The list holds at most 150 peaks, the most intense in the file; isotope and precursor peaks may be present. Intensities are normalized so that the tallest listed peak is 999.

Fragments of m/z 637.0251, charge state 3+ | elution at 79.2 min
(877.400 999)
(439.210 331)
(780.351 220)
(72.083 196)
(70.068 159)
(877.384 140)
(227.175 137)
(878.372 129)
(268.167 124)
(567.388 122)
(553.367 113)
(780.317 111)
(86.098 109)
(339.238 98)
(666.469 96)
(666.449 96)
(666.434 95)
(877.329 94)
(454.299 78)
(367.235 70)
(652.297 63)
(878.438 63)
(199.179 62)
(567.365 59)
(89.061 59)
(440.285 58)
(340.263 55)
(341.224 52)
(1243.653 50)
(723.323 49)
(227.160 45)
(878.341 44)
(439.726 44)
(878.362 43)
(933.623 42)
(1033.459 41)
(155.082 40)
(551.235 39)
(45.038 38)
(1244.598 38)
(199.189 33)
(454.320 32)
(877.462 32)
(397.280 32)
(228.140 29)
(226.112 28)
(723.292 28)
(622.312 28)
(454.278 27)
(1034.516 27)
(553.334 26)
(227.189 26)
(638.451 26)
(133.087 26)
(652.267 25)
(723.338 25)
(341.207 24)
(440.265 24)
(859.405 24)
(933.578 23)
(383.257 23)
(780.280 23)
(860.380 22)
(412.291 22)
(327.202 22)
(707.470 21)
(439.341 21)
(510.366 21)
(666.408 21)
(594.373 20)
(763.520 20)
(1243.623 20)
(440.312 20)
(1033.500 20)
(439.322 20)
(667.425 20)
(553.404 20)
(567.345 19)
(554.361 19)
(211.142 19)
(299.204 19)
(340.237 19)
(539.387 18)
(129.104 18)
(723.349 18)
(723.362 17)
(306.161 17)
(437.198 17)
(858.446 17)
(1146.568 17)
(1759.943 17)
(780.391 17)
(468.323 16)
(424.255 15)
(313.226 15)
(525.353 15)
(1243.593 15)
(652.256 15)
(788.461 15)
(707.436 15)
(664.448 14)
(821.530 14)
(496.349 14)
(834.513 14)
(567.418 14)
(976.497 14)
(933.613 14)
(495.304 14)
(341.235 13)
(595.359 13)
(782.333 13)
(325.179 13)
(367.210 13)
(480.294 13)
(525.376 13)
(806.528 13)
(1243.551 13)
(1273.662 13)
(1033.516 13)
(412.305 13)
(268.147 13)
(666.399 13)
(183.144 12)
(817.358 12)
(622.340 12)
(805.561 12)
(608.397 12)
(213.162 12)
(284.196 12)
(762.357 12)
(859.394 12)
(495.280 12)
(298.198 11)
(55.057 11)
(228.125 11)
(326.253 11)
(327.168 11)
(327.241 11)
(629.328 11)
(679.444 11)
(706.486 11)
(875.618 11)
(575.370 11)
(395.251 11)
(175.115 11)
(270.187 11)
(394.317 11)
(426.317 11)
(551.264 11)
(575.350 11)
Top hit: IIIVAGVPLGVPGATNMMR (99%)
Modified residues: none
Formula: C85H149N23O22S2
Calculated mass: 1908.0689 Da
Cleavages seen: 17 of 18
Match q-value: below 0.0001
Protein: Pyruvate kinase (Lreu_0751, A5VJJ1)
Position in protein: 450-468
Taxon: Limosilactobacillus reuteri
Peak labels: 72.083: imm(V) | 86.098: imm(L/I) | 155.082: internal PG | 175.115: y_1 | 199.179: a_2 | 211.142: internal PL | 213.162: internal IV | 227.175: b_2 | 268.167: internal PLG | 284.196: internal IVA | 306.161: y_2 | 327.168: internal PGAT | 327.202: internal VAGV | 340.263: b_3 | 341.224: internal IVAG | 367.235: internal GVPL | 397.280: internal IIVA | 437.198: y_3 | 439.210: y_8++ | 439.322: b_4 | 510.366: b_5 | 539.387: a_6 | 551.235: y_4 | 567.388: b_6 | 622.312: y_12++ | 638.451: a_7 | 652.297: y_5 | 666.449: b_7 | 723.323: y_6 | 762.357: y_7-H2O | 763.520: b_8 | 780.351: y_7 | 859.405: y_8-H2O | 860.380: y_8-NH3 | 877.400: y_8 | 933.623: b_10 | 976.497: y_9 | 1033.500: y_10 | 1146.568: y_11 | 1243.623: y_12

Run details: Sample details: organism: Lactobacillus reuteri; strain: ATCC 23272; material: cell pellet; time: 60 h growth; medium: MRS broth, anaerobic. Enzyme used for proteolysis: trypsin. Data acquired on TripleTOF 5600.